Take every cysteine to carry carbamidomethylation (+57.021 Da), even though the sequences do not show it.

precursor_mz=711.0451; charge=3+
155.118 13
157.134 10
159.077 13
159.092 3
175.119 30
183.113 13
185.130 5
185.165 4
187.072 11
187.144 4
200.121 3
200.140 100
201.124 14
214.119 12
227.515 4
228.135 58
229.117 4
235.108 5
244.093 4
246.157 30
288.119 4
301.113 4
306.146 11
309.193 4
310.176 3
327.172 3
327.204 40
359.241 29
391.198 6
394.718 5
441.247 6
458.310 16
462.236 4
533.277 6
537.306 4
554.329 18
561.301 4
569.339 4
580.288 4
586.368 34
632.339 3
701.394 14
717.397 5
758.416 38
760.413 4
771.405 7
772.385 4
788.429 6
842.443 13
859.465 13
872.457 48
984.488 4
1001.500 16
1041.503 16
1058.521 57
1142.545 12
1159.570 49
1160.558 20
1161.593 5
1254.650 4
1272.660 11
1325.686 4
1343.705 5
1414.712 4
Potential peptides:
- NLVNIYAALTGENGDQVLAR	firm, 99%
Chemical formula: C92H151N27O31; Error: +3.1 ppm; Matched intensity: 87%; Organism: Paracoccus denitrificans; Order taken from the database: N1-L2
Fragment assignments: {"175.119": "y(1)", "246.157": "y(2)", "359.241": "y(3)", "458.310": "y(4)", "586.368": "y(5)", "701.394": "y(6)", "758.416": "y(7)", "872.457": "y(8)", "1001.500": "y(9)", "1058.521": "y(10)", "1159.570": "y(11)", "580.288": "y(11) 2+", "1272.660": "y(12)", "1343.705": "y(13)", "1414.712": "y(14)", "228.135": "b(2)", "327.204": "b(3)", "441.247": "b(4)", "554.329": "b(5)", "717.397": "b(6)", "788.429": "b(7)", "859.465": "b(8)", "569.339": "y(5)-NH3", "984.488": "y(9)-NH3", "1041.503": "y(10)-NH3", "1142.545": "y(11)-NH3", "1254.650": "y(12)-H2O", "1325.686": "y(13)-H2O", "309.193": "b(3)-H2O", "310.176": "b(3)-NH3", "537.306": "b(5)-NH3", "771.405": "b(7)-NH3", "842.443": "b(8)-NH3", "200.140": "a(2)", "157.134": "AL-CO internal", "159.077": "TG internal", "185.130": "AL internal", "187.072": "GE internal", "214.119": "VN internal", "235.108": "YA internal", "244.093": "EN internal", "288.119": "TGE internal", "301.113": "GEN internal", "306.146": "YAA internal", "391.198": "NIY internal", "462.236": "NIYA internal"}

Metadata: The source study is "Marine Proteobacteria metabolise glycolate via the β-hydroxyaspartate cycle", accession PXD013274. Organism: Paracoccus denitrificans PD1222. Recorded for this sample: strain: PD1222; material: cells; time: mid-exponential phase; extract: SDS lysate, tryptic peptides (SP3). The enzyme used for digestion was trypsin. Instrument of acquisition: Q Exactive.